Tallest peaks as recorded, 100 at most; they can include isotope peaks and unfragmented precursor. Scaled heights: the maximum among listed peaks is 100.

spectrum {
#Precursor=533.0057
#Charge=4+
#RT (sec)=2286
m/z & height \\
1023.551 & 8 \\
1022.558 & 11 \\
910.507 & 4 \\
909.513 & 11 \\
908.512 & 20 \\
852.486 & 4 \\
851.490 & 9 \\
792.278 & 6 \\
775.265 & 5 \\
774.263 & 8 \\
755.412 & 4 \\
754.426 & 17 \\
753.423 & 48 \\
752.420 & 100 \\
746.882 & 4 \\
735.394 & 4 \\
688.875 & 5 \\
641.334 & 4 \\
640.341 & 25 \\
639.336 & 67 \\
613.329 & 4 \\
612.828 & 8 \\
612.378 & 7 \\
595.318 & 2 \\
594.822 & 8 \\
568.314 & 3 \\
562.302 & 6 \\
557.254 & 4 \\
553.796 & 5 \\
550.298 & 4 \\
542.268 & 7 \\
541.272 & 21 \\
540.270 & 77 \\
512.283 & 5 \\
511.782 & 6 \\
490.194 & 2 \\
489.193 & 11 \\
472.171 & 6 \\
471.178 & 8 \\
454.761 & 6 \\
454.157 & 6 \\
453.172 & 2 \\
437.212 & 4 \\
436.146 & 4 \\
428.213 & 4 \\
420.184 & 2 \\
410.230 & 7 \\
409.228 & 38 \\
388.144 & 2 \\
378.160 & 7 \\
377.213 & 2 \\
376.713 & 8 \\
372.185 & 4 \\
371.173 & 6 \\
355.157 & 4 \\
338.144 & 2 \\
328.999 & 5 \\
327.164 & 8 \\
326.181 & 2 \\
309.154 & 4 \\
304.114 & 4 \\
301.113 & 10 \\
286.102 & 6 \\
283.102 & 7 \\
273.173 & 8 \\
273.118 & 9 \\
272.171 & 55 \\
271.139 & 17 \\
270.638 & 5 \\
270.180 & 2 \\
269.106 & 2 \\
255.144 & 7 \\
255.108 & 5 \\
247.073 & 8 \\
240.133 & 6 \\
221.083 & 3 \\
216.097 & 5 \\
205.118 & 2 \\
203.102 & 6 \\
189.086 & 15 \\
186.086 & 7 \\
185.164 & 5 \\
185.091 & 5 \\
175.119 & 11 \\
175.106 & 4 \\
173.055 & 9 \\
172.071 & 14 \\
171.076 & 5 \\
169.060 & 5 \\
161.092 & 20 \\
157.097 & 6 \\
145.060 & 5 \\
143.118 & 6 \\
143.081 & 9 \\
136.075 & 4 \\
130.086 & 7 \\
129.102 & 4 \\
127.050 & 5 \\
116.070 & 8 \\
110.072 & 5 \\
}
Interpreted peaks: H immonium = 110.072, GV-CO internal = 129.102, DG-CO internal = 145.060, GV internal = 157.097, a2 = 161.092, b2-H2O = 171.076, NG internal = 172.071, DG internal = 173.055, TT-CO internal = 175.106, y1 = 175.119, TT-H2O internal = 185.091, GQ internal = 186.086, b2 = 189.086, TT internal = 203.102, y3++ = 205.118, TN internal = 216.097, MD internal = 247.073, TNG-H2O internal = 255.108, y2-NH3 = 255.144, MH internal = 269.106, GVL internal = 270.180, y4++ = 270.638, NGV internal = 271.139, y2 = 272.171, TNG internal = 273.118, y2 iso1 = 273.173, b3-H2O = 286.102, DGQ internal = 301.113, b3 = 304.114, TNGV internal = 372.185, y6++ = 376.713, y6++ iso1 = 377.213, SDGQ internal = 388.144, y3 = 409.228, y3 iso1 = 410.230, y8++ = 454.761, b5-H2O = 471.178, b5-NH3 = 472.171, b5 = 489.193, b5 iso1 = 490.194, y9++ = 511.782, y9++ iso1 = 512.283, y4 = 540.270, y4 iso1 = 541.272, y10-NH3++ = 553.796, y10++ = 562.302, y11++ = 612.828, y11++ iso1 = 613.329, y5 = 639.336, y5 iso1 = 640.341, y13-H2O++ = 688.875, y6-NH3 = 735.394, y14-NH3++ = 746.882, y6 = 752.420, y6 iso1 = 753.423, y6 iso2 = 754.426, b8-H2O = 774.263, b8-H2O iso1 = 775.265, b8 = 792.278, y7 = 851.490, y7 iso1 = 852.486, y8 = 908.512, y8 iso1 = 909.513, y9 = 1022.558
Peptide candidates:
#1 TSDGQMDGLTTNGVLVMHPR: 99%
Modifications: none
Molecular formula: C87H145N27O31S2
Calculated mass: 2128.0041 Da
Precursor error: -4.9 ppm
Intensity explained: 82%
Measured neutral mass: 2127.994 Da
Stretches of unproven order: T1-S2, G4-Q5, M6-G8

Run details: Sample: Homo sapiens. The proteins were cleaved with trypsin. Fragmentation by HCD.